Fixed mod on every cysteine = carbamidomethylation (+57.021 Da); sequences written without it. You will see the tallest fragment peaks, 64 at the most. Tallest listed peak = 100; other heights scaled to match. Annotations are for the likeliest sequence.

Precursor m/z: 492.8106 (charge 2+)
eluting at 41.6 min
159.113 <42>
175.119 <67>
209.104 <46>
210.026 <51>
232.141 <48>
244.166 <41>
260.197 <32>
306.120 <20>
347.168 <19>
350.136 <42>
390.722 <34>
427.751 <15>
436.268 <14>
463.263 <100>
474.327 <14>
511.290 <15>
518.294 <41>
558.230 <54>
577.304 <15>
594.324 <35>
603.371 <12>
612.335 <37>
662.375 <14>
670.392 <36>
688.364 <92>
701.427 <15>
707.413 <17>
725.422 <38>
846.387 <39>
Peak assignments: 260.197 y(2)+; 474.327 y(4)+; 511.290 b(4)+; 594.324 b(5)-H2O+; 603.371 y(5)+; 612.335 b(5)+; 707.413 b(6)-H2O+; 725.422 b(6)+
First choice: [+26.0157]-LNKETLLK
How sure: 80%
Lower-ranked matches: something unlisted, 20%
Neutral mass: 983.607 Da

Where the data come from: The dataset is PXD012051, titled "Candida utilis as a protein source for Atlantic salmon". This sample is of Salmo salar origin. Atlantic salmon were fed a fishmeal control diet or diets with soybean meal and/or Candida utilis yeast to study distal intestine responses and plasma proteome changes. Plasma from four fish per diet (fishmeal, soybean meal, soybean meal plus 200 g/kg C. utilis, fishmeal plus 200 g/kg C. utilis) was sampled after 30 days of feeding and analysed by label-free proteomics. Sample details: material: blood plasma. The proteins were cleaved with trypsin. Mass spectrometer: Q Exactive.